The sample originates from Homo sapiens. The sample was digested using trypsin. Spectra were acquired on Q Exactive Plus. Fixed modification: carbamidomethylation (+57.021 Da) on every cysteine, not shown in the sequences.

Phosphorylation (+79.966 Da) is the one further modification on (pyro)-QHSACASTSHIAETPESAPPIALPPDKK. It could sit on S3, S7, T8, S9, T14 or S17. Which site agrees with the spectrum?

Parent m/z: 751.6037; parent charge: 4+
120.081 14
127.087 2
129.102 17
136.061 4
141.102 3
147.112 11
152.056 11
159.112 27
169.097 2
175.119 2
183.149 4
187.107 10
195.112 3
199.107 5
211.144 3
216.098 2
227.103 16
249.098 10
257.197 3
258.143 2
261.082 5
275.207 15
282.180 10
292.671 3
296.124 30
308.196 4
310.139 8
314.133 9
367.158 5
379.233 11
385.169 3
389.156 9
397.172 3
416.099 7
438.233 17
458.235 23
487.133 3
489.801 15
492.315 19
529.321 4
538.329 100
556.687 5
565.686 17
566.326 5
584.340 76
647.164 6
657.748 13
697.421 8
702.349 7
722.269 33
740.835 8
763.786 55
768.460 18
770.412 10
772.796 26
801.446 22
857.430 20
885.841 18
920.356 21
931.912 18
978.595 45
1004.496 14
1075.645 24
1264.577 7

Localization to S3 is in line with b3 at 416.099, b4 at 487.133 and b5 at 647.164; localization to S7 is not. S3, not T8, is consistent with b3 at 416.099, b4 at 487.133 and b5 at 647.164. When tested against b3 at 416.099, b4 at 487.133 and b5 at 647.164, the placement at S3 holds and the placement at S9 does not. So it is S3: (pyro)-QHS(ph)ACASTSHIAETPESAPPIALPPDKK.

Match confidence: 98%
Interpreted peaks: {"538.329": "y10^2", "584.340": "y5", "763.786": "b14-H2O^2", "978.595": "y9", "722.269": "b13^2", "296.124": "internal-PES-H2O", "772.796": "b14^2", "1075.645": "y10", "920.356": "b17-H2O^2", "492.315": "internal-PPIAL", "768.460": "y7", "885.841": "b16^2", "438.233": "internal-PPDK", "565.686": "b10^2", "129.102": "y1-H2O", "227.103": "internal-PE", "275.207": "y2", "489.801": "y9^2", "657.748": "b12^2", "379.233": "internal-APPI", "147.112": "y1", "187.107": "y3-NH3^2", "249.098": "b2", "282.180": "internal-PIA", "314.133": "internal-PES", "389.156": "b4-H3PO4", "310.139": "internal-PPD", "697.421": "y6", "416.099": "b3", "647.164": "b5", "566.326": "y5-H2O", "556.687": "b10-H2O^2", "199.107": "internal-TP", "529.321": "y10-H2O^2", "308.196": "internal-PPI", "183.149": "internal-PI-CO", "487.133": "b4", "257.197": "y2-H2O", "141.102": "internal-AP-CO", "211.144": "internal-PI", "292.671": "y5^2", "385.169": "internal-PESA", "195.112": "internal-PP", "169.097": "internal-AP"}